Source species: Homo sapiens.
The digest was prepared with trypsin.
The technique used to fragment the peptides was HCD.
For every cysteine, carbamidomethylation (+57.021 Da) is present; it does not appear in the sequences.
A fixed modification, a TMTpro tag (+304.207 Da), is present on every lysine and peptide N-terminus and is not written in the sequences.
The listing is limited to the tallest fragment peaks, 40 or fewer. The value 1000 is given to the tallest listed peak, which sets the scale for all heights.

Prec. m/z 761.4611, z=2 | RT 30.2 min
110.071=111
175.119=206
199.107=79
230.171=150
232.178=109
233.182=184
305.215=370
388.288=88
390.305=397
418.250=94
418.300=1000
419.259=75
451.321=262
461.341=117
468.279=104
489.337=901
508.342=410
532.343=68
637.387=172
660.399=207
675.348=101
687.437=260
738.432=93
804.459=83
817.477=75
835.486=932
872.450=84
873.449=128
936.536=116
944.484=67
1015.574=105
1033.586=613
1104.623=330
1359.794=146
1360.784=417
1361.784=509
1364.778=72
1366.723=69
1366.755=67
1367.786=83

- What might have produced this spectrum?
  * LAPTPTEGK, near certain, 99%

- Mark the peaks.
  int(PT) (199.107) | whole tag (305.215) | a1 (390.305) | y5²⁺ (418.250) | b1 (418.300) | y1 (451.321) | a2 (461.341) | b2 (489.337) | y2 (508.342) | y3 (637.387) | b4 (687.437) | y4 (738.432) | y5-H2O (817.477) | y5 (835.486) | y6 (936.536) | y7-H2O (1015.574) | y7 (1033.586) | y8 (1104.623)